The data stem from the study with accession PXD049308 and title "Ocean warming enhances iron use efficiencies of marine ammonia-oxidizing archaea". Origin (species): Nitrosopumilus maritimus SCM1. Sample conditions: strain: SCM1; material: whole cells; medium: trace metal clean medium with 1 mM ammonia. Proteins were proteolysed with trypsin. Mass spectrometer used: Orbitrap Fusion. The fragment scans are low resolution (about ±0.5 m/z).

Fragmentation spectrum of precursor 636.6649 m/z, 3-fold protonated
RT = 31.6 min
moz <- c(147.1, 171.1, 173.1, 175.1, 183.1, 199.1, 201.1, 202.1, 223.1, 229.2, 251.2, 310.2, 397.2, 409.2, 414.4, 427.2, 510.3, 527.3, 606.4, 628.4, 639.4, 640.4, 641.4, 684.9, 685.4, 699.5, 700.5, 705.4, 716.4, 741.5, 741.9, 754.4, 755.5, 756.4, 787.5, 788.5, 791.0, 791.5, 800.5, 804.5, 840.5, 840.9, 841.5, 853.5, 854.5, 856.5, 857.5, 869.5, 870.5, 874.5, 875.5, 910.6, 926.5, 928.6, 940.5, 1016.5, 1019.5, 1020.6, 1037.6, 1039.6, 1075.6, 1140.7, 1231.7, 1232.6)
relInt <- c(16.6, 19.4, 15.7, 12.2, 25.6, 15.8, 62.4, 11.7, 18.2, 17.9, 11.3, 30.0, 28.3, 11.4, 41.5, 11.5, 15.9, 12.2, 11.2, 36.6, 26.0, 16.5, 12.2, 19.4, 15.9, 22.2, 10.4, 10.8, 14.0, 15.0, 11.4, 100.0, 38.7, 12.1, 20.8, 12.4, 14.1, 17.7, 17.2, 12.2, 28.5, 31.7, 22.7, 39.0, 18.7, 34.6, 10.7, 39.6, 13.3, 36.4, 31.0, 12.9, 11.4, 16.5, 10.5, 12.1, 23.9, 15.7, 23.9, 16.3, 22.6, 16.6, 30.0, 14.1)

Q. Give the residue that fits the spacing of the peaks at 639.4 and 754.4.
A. The spacing comes out at 115.0. That corresponds to aspartate (D), residue mass 115.0.

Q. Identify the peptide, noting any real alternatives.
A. EVVVLHGASYVDELSYK
Conf.: 99%

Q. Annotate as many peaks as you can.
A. 147.1 y1, 199.1 y3(2+), 201.1 a2, 229.2 b2, 310.2 y2, 397.2 y3, 409.2 b4-H2O, 427.2 b4, 510.3 y4, 639.4 y5, 684.9 y12(2+), 716.4 b7-H2O, 741.5 y13(2+), 754.4 y6, 755.5 y6 iso1, 787.5 b8-H2O, 788.5 b8-H2O iso1, 791.0 y14(2+) or b15-H2O(2+), 840.5 y15(2+), 853.5 y7, 854.5 y7 iso1, 874.5 b9-H2O, 1016.5 y8, 1037.6 b10-H2O, 1231.7 y11, 1232.6 y11 iso1